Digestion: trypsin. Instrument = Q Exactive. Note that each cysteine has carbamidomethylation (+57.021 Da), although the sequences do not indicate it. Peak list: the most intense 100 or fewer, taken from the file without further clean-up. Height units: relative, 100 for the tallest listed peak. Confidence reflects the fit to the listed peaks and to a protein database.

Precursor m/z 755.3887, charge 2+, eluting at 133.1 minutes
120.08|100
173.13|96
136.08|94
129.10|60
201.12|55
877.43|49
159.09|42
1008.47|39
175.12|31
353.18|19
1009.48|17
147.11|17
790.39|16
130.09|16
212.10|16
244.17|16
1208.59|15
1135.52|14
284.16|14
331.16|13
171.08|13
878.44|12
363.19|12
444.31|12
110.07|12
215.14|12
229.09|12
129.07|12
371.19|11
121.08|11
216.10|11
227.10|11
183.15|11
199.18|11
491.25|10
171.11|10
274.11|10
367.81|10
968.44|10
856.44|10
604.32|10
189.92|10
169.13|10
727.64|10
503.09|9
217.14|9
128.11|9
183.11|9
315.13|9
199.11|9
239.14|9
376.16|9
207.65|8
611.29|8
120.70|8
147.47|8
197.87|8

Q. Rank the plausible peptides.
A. SLTSLMSWLQSEK
Confidence: probable, 90%

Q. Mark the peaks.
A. y(1) = 147.11, y(3) = 363.19, y(4) = 491.25, y(5) = 604.32, y(7) = 877.43, y(8) = 1008.47, y(10) = 1208.59, b(2) = 201.12, y(1)-H2O = 129.10, y(1)-NH3 = 130.09, b(2)-H2O = 183.11, b(3)-H2O = 284.16, b(4)-H2O = 371.19, a(2) = 173.13, imm W = 159.09, y(7) M+1 = 878.44, y(8) M+1 = 1009.48